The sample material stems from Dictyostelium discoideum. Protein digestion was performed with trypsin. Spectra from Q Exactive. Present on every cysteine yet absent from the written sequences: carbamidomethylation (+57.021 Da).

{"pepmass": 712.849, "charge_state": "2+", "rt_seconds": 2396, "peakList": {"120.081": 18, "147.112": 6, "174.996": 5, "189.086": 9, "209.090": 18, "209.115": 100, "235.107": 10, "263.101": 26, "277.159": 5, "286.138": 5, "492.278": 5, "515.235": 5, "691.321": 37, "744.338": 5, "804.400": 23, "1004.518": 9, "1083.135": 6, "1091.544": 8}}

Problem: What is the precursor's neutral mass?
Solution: That works out to 1423.683 Da: (m/z − 1.00728) × 2.

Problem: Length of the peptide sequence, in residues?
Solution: 13 residues.

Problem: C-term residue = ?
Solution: Lysine, symbol K.

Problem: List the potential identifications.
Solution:
- FDASSLIGTQEEK	firm

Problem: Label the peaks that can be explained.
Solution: {"147.112": "y1", "691.321": "y6", "804.400": "y7", "1004.518": "y9", "1091.544": "y10", "263.101": "b2", "235.107": "a2", "120.081": "imm(F)"}

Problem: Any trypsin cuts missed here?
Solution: None were missed.